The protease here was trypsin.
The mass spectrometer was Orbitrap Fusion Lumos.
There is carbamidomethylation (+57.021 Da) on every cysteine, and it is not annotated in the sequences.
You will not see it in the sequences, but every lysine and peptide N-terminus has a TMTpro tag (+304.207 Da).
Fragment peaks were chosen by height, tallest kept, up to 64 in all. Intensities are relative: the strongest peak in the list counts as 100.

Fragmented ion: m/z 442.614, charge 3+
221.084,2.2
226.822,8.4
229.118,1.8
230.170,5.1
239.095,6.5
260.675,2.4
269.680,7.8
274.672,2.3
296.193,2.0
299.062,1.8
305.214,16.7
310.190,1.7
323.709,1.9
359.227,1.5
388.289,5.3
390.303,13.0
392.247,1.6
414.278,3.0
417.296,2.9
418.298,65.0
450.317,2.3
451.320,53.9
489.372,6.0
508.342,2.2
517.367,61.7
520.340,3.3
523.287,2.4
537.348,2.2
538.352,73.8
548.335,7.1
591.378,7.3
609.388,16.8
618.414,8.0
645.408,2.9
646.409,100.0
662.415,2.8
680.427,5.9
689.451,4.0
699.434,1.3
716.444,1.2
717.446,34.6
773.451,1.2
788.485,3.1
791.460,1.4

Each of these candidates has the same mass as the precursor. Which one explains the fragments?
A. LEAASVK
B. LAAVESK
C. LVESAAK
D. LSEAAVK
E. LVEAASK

Selected: E, LVEAASK.

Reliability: firm
Matched peaks: y_1 at 451.32; y_2 at 538.35; y_2^2+ at 269.68; y_3 at 609.39; y_4 at 680.43; b_1 at 418.30; b_2 at 517.37; b_3 at 646.41; b_4 at 717.45; b_5 at 788.49; y_2-H2O at 520.34; y_2-H2O^2+ at 260.68; y_3-H2O at 591.38; y_3-H2O^2+ at 296.19; y_4-H2O at 662.42; y_5-H2O at 791.46; b_4-H2O at 699.43; a_1 at 390.30; a_2 at 489.37; a_3 at 618.41; a_4 at 689.45; internal-VE at 229.12; cleaved tag at 305.21